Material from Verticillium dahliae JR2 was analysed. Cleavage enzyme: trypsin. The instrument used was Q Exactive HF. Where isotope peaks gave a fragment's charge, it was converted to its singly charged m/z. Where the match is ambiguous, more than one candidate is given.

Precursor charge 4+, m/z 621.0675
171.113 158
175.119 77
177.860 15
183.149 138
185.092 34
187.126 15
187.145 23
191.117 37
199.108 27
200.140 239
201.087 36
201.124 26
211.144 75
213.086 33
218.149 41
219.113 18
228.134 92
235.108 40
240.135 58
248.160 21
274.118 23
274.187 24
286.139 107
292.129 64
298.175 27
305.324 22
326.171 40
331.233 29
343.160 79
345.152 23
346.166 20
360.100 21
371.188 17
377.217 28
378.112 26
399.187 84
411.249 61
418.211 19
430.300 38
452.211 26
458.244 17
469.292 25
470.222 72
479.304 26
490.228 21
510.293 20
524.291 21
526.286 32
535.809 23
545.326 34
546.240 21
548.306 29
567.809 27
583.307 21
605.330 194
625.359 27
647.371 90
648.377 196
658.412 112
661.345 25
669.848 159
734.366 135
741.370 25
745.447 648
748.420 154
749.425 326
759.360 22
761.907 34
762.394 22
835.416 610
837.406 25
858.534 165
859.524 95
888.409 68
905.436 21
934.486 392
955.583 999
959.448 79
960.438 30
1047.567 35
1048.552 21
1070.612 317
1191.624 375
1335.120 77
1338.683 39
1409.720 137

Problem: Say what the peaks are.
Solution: 175.119 (y1), 200.140 (a2), 228.134 (b2), 274.118 (internal-FGS-H2O), 274.187 (y2), 292.129 (internal-FGS), 343.160 (b3), 399.187 (internal-PTAE), 411.249 (y3), 418.211 (y7^2), 470.222 (internal-PTAEA), 490.228 (b4), 524.291 (y9^2), 548.306 (y4), 567.809 (y10^2), 583.307 (internal-PTAEAL), 605.330 (y5), 661.345 (y12-NH3^2), 669.848 (y12^2), 734.366 (y6), 759.360 (b7), 761.907 (y14^2), 835.416 (y7), 888.409 (b8), 934.486 (y8), 959.448 (b9), 1047.567 (y9), 1191.624 (y11), 1338.683 (y12), 1409.720 (y13)

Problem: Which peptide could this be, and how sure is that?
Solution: NIDFPTAEALAFGSLVTEGHHVR
Confidence: confident, 99%

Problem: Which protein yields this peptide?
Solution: 2-oxoglutarate dehydrogenase, mitochondrial (VDGE_10018, A0A444RYP0), residues 669 to 691 (other genes whose proteins hold it: 1).

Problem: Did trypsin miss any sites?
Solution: There are none.

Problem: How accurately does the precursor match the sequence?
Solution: With a calculated m/z of 621.0685, the error comes to -1.6 ppm.